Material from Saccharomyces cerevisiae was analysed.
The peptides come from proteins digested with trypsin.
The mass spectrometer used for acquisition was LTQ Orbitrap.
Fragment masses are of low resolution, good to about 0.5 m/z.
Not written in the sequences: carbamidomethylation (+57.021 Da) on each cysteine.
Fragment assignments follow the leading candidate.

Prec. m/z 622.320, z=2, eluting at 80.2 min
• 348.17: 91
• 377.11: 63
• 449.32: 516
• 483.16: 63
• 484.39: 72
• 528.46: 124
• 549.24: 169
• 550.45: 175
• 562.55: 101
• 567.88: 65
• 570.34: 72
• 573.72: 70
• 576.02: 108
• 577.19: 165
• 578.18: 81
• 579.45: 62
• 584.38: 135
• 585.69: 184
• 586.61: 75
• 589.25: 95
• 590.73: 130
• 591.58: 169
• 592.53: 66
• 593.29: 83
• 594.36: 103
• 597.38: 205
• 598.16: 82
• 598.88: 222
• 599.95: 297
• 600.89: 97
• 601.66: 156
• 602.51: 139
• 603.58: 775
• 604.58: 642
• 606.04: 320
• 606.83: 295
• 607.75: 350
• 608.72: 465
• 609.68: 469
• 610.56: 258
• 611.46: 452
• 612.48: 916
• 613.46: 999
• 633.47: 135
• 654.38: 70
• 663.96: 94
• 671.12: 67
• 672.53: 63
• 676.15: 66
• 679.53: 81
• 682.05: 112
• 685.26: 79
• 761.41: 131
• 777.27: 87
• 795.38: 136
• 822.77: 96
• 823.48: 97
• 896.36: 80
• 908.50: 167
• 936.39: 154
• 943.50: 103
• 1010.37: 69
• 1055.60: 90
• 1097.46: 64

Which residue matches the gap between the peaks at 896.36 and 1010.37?
The peaks are 114.01 apart, matching asparagine (N) with residue mass 114.04.

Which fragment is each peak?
{"348.17": "y3+ +NSK", "449.32": "y4+ +T", "562.55": "y5+ +I", "633.47": "y6+ +A", "761.41": "y7+ +Q", "908.50": "y8+ +F", "1055.60": "y9+ +F", "528.46": "y9++", "483.16": "b4+", "611.46": "b5+ +Q", "795.38": "b7+ +AI", "896.36": "b8+ +T", "1010.37": "b9+ +N", "1097.46": "b10+ +S", "593.29": "b5-H2O+", "594.36": "b5-NH3+", "654.38": "a6+", "613.46": "parent-H2O++"}

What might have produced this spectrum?
STFFQAITNSK - firm, 99%

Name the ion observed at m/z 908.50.
Ion y8+ is the peak at m/z 908.50: the last 8 residues (FQAITNSK), charge 1+.

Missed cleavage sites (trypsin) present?
Zero.

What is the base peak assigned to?
For m/z 613.46, the assignment is parent-H2O++: the whole peptide after loss of water.